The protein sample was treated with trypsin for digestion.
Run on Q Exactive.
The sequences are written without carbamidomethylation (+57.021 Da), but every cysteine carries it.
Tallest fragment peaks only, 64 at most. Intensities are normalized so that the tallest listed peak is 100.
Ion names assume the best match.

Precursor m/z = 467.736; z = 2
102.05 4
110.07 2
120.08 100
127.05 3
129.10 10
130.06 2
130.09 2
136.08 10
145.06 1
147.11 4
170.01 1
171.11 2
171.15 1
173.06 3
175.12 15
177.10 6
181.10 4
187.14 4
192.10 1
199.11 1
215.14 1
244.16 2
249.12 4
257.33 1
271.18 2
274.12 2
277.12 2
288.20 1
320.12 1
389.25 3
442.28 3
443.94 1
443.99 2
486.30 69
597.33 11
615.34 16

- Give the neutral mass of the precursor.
  933.457 Da. Working: subtract the proton mass 1.00728 from the m/z, then multiply by 2.

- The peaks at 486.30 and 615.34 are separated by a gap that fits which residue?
  With a residue mass of 129.04, glutamate (E) matches the gap of 129.04.

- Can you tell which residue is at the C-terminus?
  Arginine (R).

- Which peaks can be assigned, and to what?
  {"y1+ +R": 175.12, "y2+ +I": 288.20, "y3+ +T": 389.25, "y4+ +P": 486.30, "y5+ +E": 615.34, "b2+ +DG": 173.06, "b3+ +F": 320.12, "y2-NH3+": 271.18, "y5-H2O+": 597.33, "a2+": 145.06, "int PT-CO": 171.11, "int PT-H2O": 181.10, "int TI-CO": 187.14, "int PT": 199.11, "int TI": 215.14, "int FE-CO": 249.12, "int FE": 277.12, "immonium E": 102.05, "immonium F": 120.08}

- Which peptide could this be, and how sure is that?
  #1 DGFEPTIR [99%]